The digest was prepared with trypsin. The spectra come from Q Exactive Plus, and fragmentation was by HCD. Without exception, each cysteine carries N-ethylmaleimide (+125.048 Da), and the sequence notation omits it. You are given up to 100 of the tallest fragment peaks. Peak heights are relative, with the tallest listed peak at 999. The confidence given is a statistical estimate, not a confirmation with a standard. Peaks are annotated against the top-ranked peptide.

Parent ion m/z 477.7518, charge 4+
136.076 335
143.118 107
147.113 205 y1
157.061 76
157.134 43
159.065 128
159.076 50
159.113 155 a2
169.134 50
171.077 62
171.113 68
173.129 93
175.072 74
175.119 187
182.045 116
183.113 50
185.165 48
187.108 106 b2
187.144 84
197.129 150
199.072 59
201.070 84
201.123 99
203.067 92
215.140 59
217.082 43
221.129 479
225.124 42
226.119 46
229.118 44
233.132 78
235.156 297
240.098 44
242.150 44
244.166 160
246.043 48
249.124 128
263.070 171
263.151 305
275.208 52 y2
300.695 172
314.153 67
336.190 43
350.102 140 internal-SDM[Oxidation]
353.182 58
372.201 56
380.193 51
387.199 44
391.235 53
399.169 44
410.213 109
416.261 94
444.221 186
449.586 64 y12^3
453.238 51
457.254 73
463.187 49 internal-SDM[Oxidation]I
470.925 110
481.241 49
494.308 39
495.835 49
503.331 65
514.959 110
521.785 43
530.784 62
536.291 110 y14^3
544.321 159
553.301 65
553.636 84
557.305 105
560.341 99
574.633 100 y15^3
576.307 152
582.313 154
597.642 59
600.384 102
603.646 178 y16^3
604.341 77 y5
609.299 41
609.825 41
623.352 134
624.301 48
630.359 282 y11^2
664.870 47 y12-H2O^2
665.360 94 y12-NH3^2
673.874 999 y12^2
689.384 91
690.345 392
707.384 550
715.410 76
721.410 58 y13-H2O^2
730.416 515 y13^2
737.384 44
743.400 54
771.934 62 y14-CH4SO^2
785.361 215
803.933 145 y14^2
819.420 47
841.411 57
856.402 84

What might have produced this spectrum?
1. VSDM[Oxidation]ISGLRESISQNKK: very high

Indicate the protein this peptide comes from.
Presequence protease, mitochondrial (CG3107, Q9V9E3), residues 492 to 508.

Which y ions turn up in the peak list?
y1, y2, y5, y11, y12, y13, y14, y15 and y16.